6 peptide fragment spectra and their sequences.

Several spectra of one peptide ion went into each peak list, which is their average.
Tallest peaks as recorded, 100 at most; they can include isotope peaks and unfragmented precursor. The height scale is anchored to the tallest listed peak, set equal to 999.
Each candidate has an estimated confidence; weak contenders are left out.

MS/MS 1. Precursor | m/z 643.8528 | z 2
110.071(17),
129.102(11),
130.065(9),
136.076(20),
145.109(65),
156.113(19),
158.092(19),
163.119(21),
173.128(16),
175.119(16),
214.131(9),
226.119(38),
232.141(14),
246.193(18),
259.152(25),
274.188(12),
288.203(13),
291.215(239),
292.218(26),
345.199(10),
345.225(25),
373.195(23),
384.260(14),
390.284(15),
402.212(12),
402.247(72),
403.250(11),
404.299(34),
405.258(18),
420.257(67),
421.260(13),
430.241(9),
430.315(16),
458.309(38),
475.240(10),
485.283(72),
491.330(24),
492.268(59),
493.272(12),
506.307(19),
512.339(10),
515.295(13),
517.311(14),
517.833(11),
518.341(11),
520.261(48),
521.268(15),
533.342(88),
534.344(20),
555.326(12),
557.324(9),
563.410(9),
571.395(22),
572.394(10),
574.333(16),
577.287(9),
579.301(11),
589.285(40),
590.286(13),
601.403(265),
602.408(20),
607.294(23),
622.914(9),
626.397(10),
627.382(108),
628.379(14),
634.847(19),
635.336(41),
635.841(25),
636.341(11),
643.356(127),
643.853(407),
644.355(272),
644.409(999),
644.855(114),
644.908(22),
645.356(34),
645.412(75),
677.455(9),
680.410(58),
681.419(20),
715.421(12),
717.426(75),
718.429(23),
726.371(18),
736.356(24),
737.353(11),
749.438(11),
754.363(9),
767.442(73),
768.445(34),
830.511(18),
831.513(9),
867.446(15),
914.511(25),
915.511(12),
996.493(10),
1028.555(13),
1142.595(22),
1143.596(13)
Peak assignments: 145.109: intact tag, 259.152: b1, 274.188: y1-NH3, 291.215: y1, 292.218: y1 M+1, 345.199: a2, 373.195: b2, 402.247: y2-H2O, 403.250: y2-H2O M+1, 420.257: y2, 421.260: y2 M+1, 492.268: a3, 493.272: a3 M+1, 520.261: b3, 521.268: b3 M+1, 533.342: y3, 534.344: y3 M+1, 579.301: a4, 589.285: b4-H2O, 590.286: b4-H2O M+1, 607.294: b4, 634.847: prec-H2O²⁺, 635.336: prec-NH3²⁺, 635.841: prec-NH3²⁺ M+1, 636.341: prec-NH3²⁺ M+2, 643.853: prec²⁺, 644.355: prec²⁺ M+1, 644.855: prec²⁺ M+2, 645.356: prec²⁺ M+3, 680.410: y4, 681.419: y4 M+1, 726.371: a5, 736.356: b5-H2O, 737.353: b5-H2O M+1, 749.438: y5-H2O, 754.363: b5, 767.442: y5, 768.445: y5 M+1, 867.446: b6, 914.511: y6, 915.511: y6 M+1, 996.493: b7, 1028.555: y7
Best candidate: (+144.10)-NNFSFLEK(+144.10)
Match confidence: 99%
Modified residues: an iTRAQ 4-plex tag on the N-terminus and an iTRAQ 4-plex tag on K8 | Explained intensity: 46% | Bonds covered: 7 of 7

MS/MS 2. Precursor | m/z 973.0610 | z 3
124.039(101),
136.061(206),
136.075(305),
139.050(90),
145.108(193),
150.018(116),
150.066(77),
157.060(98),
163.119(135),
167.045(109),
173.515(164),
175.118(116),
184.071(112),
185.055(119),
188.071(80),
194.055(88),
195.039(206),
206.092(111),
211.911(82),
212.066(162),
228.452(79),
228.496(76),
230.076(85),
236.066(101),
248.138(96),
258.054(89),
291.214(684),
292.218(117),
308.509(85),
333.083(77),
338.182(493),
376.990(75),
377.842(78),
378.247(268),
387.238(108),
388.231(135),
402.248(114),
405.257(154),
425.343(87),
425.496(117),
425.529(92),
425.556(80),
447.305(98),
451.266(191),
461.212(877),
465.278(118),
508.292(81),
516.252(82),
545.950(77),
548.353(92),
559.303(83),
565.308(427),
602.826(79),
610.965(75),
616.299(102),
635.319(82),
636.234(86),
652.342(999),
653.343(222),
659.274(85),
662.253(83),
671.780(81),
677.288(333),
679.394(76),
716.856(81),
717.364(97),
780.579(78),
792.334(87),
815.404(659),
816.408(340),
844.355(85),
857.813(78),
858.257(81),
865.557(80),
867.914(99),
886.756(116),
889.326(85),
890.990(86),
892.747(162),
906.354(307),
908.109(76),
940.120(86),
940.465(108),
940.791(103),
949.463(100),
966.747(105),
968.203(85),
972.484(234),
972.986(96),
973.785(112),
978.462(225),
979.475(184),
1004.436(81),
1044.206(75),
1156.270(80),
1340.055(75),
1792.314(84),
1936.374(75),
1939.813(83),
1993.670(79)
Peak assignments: 136.075: Y immonium, 145.108: intact tag, 175.118: y1, 338.182: y2, 451.266: y3, 461.212: b3, 565.308: y4, 635.319: y5-NH3, 652.342: y5, 653.343: y5 M+1, 659.274: b5-H2O, 677.288: b5, 815.404: y6, 816.408: y6 M+1, 889.326: b7-NH3, 906.354: b7, 978.462: y7, 979.475: y7 M+1
Best candidate: (+144.10)-SNDESNDESNSNNC(+57.02)NNYYSNIYR
Match confidence: 90%
Modified residues: an iTRAQ 4-plex tag on the N-terminus and carbamidomethylation on C14 | Explained intensity: 41% | Bonds covered: 10 of 22

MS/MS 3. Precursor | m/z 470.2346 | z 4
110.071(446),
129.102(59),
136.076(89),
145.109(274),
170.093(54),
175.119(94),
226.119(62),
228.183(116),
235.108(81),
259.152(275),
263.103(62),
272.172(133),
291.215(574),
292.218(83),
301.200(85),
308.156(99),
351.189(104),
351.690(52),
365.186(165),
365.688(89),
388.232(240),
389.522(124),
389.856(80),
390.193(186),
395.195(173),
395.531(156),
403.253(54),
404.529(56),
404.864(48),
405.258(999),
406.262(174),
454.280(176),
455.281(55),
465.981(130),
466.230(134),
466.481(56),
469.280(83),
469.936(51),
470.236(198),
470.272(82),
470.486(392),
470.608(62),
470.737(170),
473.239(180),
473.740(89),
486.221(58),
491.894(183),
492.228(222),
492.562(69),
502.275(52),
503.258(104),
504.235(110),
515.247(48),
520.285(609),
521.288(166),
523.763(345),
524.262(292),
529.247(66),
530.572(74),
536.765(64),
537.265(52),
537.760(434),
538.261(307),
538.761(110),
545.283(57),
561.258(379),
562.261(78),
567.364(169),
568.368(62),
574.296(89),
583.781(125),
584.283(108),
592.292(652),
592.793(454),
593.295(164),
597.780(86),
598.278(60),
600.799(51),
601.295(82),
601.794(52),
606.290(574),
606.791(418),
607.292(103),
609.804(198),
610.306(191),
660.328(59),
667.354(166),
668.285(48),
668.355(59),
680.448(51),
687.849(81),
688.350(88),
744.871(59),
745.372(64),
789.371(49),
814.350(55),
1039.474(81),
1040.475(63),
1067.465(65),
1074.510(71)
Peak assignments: 110.071: H immonium, 145.109: intact tag, 235.108: internal FD-CO, 259.152: b1, 263.103: internal FD, 291.215: y1, 292.218: y1 M+1, 388.232: y2-NH3, 390.193: b2, 404.529: b9³⁺, 404.864: b9³⁺ M+1, 405.258: y2, 406.262: y2 M+1, 465.981: prec-NH3⁴⁺, 466.230: prec-NH3⁴⁺ M+1, 466.481: prec-NH3⁴⁺ M+2, 470.236: prec⁴⁺, 470.486: prec⁴⁺ M+1, 470.737: prec⁴⁺ M+2, 473.239: b7²⁺, 473.740: b7²⁺ M+1, 486.221: b3-H2O, 491.894: b11³⁺, 492.228: b11³⁺ M+1, 492.562: b11³⁺ M+2, 502.275: y3-H2O, 503.258: y3-NH3, 504.235: b3, 520.285: y3, 521.288: y3 M+1, 529.247: b8-NH3²⁺, 536.765: y7-NH3²⁺, 537.265: y7-NH3²⁺ M+1, 537.760: b8²⁺, 538.261: b8²⁺ M+1, 538.761: b8²⁺ M+2, 545.283: y7²⁺, 561.258: b4, 562.261: b4 M+1, 597.780: b9-NH3²⁺, 598.278: b9-NH3²⁺ M+1, 600.799: y8-H2O²⁺, 601.295: y8-NH3²⁺, 601.794: y8-NH3²⁺ M+1, 606.290: b9²⁺, 606.791: b9²⁺ M+1, 607.292: b9²⁺ M+2, 609.804: y8²⁺, 610.306: y8²⁺ M+1, 660.328: b5, 667.354: y4, 668.355: y4 M+1, 687.849: y10²⁺, 688.350: y10²⁺ M+1, 744.871: y11²⁺, 745.372: y11²⁺ M+1, 789.371: b6, 1074.510: b8
Best candidate: (+144.10)-NMNGVEREHFDNK(+144.10)
Match confidence: 99%
Modified residues: an iTRAQ 4-plex tag on the N-terminus and an iTRAQ 4-plex tag on K13 | Explained intensity: 67% | Bonds covered: 12 of 12

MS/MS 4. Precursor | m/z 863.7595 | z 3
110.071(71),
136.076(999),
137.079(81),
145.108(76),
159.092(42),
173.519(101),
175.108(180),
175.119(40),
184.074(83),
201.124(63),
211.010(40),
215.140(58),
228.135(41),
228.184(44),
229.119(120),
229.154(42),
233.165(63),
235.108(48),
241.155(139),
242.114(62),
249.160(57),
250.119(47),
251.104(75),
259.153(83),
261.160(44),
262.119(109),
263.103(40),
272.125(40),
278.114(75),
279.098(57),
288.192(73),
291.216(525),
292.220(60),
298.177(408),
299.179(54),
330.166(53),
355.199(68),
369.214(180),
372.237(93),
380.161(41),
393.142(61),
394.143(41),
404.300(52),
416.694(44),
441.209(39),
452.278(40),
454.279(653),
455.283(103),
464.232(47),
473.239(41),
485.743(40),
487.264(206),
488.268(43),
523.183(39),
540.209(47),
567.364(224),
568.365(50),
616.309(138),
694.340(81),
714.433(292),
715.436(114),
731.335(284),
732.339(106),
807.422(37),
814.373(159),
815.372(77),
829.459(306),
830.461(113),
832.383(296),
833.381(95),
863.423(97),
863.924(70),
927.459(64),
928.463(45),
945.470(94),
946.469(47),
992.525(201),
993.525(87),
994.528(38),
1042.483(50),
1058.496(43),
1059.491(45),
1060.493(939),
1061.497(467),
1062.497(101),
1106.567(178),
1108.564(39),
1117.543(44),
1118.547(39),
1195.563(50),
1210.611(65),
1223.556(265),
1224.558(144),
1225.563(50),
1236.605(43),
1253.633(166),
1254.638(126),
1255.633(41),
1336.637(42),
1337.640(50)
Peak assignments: 136.076: Y immonium, 137.079: Y immonium M+1, 145.108: intact tag, 201.124: internal LD-CO, 215.140: internal TL, 229.119: internal LD, 233.165: internal LF-CO, 235.108: internal DF-CO, 250.119: internal NY-CO, 251.104: internal DY-CO, 259.153: b1, 261.160: internal LF, 262.119: internal FN, 263.103: internal DF, 278.114: internal NY, 279.098: internal DY, 291.216: y1, 292.220: y1 M+1, 330.166: internal DTL, 372.237: b2, 393.142: internal NYD, 454.279: y2, 455.283: y2 M+1, 487.264: b3, 488.268: b3 M+1, 540.209: internal FNYD, 567.364: y3, 568.365: y3 M+1, 616.309: b4, 714.433: y4, 715.436: y4 M+1, 731.335: b5, 732.339: b5 M+1, 814.373: b6-H2O, 815.372: b6-H2O M+1, 829.459: y5, 830.461: y5 M+1, 832.383: b6, 833.381: b6 M+1, 927.459: b7-H2O, 928.463: b7-H2O M+1, 945.470: b7, 946.469: b7 M+1, 992.525: y6, 993.525: y6 M+1, 994.528: y6 M+2, 1042.483: b8-H2O, 1060.493: b8, 1061.497: b8 M+1, 1062.497: b8 M+2, 1106.567: y7, 1195.563: a9, 1223.556: b9, 1224.558: b9 M+1, 1225.563: b9 M+2, 1236.605: y8-NH3, 1253.633: y8, 1254.638: y8 M+1, 1255.633: y8 M+2, 1336.637: b10, 1337.640: b10 M+1
Best candidate: (+144.10)-NLDEDTLDYLFNYDFLYK(+144.10)
Match confidence: 99%
Modified residues: an iTRAQ 4-plex tag on the N-terminus and an iTRAQ 4-plex tag on K18 | Explained intensity: 77% | Bonds covered: 17 of 17

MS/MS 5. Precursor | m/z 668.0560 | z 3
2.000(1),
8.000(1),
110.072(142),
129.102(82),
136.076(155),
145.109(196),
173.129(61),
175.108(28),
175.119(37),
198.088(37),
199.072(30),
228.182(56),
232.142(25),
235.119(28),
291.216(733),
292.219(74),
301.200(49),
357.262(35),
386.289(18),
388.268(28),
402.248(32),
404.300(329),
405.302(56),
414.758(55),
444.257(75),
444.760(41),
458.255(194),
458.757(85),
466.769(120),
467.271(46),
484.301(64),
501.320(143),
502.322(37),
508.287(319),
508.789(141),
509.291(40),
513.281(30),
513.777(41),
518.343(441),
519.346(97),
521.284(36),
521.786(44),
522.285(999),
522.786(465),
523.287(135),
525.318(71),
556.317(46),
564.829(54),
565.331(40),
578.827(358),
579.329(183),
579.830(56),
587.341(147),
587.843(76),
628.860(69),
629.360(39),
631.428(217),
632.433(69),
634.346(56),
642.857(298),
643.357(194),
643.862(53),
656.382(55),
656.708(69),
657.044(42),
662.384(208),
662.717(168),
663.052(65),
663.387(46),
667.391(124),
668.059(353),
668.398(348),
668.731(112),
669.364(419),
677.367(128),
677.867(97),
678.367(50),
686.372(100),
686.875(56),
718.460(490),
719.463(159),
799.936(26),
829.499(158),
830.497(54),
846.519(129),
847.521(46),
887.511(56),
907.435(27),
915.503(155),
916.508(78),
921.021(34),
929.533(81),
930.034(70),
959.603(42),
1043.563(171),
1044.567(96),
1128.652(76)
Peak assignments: 145.109: intact tag, 232.142: b1, 291.216: y1, 292.219: y1 M+1, 386.289: y2-H2O, 404.300: y2, 405.302: y2 M+1, 414.758: y6-H2O²⁺, 458.255: b7²⁺, 458.757: b7²⁺ M+1, 484.301: b3-NH3, 513.281: b8-H2O²⁺, 518.343: y3, 519.346: y3 M+1, 522.285: b8²⁺, 522.786: b8²⁺ M+1, 523.287: b8²⁺ M+2, 578.827: b9²⁺, 579.329: b9²⁺ M+1, 579.830: b9²⁺ M+2, 631.428: y4, 632.433: y4 M+1, 634.346: b10-NH3²⁺, 642.857: b10²⁺, 643.357: b10²⁺ M+1, 643.862: b10²⁺ M+2, 662.384: prec-NH3³⁺, 662.717: prec-NH3³⁺ M+1, 663.052: prec-NH3³⁺ M+2, 663.387: prec-NH3³⁺ M+3, 668.059: prec³⁺, 668.398: prec³⁺ M+1, 668.731: prec³⁺ M+2, 677.367: b11-H2O²⁺, 677.867: b11-H2O²⁺ M+1, 678.367: b11-H2O²⁺ M+2, 686.372: b11²⁺, 686.875: b11²⁺ M+1, 718.460: y5, 719.463: y5 M+1, 799.936: b13²⁺, 846.519: y6, 847.521: y6 M+1, 887.511: a7, 915.503: b7, 916.508: b7 M+1, 959.603: y7, 1043.563: b8, 1044.567: b8 M+1
Best candidate: (+144.10)-SLRPTSEQLQSLNLK(+144.10)
Match confidence: 99%
Modified residues: an iTRAQ 4-plex tag on the N-terminus and an iTRAQ 4-plex tag on K15 | Explained intensity: 70% | Bonds covered: 9 of 14

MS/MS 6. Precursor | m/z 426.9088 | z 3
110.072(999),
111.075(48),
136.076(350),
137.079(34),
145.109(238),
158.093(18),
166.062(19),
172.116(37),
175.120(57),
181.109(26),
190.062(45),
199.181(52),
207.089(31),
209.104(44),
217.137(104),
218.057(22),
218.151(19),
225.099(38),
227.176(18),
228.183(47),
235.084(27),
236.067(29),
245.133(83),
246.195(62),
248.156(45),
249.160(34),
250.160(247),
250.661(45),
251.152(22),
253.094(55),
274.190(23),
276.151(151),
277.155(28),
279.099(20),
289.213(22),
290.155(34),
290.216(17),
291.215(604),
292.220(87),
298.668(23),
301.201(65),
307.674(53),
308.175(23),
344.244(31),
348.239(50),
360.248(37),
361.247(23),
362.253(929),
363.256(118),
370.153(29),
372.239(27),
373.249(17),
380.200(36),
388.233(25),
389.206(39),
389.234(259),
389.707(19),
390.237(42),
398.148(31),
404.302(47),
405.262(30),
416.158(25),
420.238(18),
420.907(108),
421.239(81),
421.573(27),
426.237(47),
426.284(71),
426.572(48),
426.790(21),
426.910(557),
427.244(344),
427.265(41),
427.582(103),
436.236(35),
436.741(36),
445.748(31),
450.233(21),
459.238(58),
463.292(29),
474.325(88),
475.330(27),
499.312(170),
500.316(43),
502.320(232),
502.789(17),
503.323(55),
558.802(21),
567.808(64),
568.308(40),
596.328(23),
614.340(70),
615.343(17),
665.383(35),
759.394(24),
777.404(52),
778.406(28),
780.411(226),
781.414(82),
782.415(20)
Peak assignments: 110.072: H immonium, 111.075: H immonium M+1, 136.076: Y immonium, 137.079: Y immonium M+1, 145.109: intact tag, 181.109: internal HA-CO, 199.181: internal LI-CO, 209.104: internal HA, 225.099: internal DH-CO, 227.176: internal LI, 248.156: a1, 249.160: internal IY-CO, 250.160: y3²⁺, 250.661: y3²⁺ M+1, 253.094: internal DH, 274.190: y1-NH3, 276.151: b1, 277.155: internal IY, 279.099: internal YD, 291.215: y1, 292.220: y1 M+1, 298.668: y4-H2O²⁺, 307.674: y4²⁺, 308.175: y4²⁺ M+1, 344.244: y2-H2O, 362.253: y2, 363.256: y2 M+1, 380.200: y5-H2O²⁺, 389.206: y5²⁺, 389.234: b2, 389.707: y5²⁺ M+1, 390.237: internal LIY, 416.158: internal YDH, 420.907: prec-H2O³⁺, 421.239: prec-H2O³⁺ M+1, 421.573: prec-H2O³⁺ M+2, 426.910: prec³⁺, 427.244: prec³⁺ M+1, 427.582: prec³⁺ M+2, 436.741: y6-H2O²⁺, 445.748: y6²⁺, 450.233: b6-H2O²⁺, 459.238: b6²⁺, 474.325: a3, 475.330: a3 M+1, 499.312: y3, 500.316: y3 M+1, 502.320: b3, 503.323: b3 M+1, 596.328: y4-H2O, 614.340: y4, 615.343: y4 M+1, 665.383: b4, 759.394: y5-H2O, 777.404: y5, 778.406: y5 M+1, 780.411: b5, 781.414: b5 M+1, 782.415: b5 M+2
Best candidate: (+144.10)-MLIYDHAK(+144.10)
Match confidence: 99%
Modified residues: an iTRAQ 4-plex tag on the N-terminus and an iTRAQ 4-plex tag on K8 | Explained intensity: 83% | Bonds covered: 7 of 7

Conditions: Source species: Plasmodium falciparum. Fragmentation technique: HCD.